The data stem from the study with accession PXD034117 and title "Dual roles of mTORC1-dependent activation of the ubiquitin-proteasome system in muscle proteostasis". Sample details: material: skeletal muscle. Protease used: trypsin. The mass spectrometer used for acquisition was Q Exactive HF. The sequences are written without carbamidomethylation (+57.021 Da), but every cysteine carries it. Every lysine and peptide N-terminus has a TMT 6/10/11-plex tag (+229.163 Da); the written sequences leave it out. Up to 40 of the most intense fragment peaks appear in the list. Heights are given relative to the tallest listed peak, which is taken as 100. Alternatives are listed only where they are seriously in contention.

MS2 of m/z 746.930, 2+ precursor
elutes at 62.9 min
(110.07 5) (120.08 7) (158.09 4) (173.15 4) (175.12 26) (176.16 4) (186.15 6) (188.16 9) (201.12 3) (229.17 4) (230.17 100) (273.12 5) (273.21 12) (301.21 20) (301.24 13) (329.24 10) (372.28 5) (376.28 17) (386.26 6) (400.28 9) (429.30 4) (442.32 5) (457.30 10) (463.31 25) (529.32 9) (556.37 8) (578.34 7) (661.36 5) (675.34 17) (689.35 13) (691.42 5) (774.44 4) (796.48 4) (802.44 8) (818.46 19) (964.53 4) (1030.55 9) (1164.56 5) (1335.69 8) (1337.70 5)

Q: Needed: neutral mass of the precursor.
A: Mass (neutral) 1491.845 Da, computed as (m/z − 1.00728) × 2.

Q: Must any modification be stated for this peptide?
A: No modifications to list.

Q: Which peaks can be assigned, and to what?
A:
| m/z | ion |
|---|---|
| 230.17 | whole tag |
| 273.21 | a1 |
| 301.21 | b1 |
| 372.28 | a2 |
| 376.28 | y1 |
| 400.28 | b2 |
| 463.31 | y2 |
| 529.32 | b3 |
| 578.34 | y3 |
| 661.36 | a4 |
| 689.35 | b4 |
| 691.42 | y4 |
| 774.44 | a5 |
| 802.44 | b5 |
| 964.53 | y6 |
| 1030.55 | b7 |

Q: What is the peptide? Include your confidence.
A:
1. AVECLLDSK, probability 0.99

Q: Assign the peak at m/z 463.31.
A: The annotation at m/z 463.31 is y2, which stands for the last 2 residues (SK), charge 1+.

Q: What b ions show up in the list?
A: b1, b2, b3, b4, b5 and b7.

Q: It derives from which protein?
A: Translocation protein SEC62 (Sec62, Q8BU14), residues 52 to 60.